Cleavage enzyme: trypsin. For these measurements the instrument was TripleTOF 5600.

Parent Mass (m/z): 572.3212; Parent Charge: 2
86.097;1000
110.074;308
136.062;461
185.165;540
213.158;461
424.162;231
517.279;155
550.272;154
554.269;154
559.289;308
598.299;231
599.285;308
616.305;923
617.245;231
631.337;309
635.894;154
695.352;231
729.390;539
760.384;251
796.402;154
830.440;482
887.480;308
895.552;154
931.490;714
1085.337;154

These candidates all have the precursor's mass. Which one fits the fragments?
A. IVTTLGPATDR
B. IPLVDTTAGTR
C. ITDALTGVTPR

Best fit: A

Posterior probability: 0.99
Labelled peaks:
- 86.10: imm(L/I)
- 185.17: a2
- 213.16: b2
- 559.29: y5
- 598.30: y6-H2O
- 599.29: y6-NH3
- 616.31: y6
- 729.39: y7
- 830.44: y8
- 931.49: y9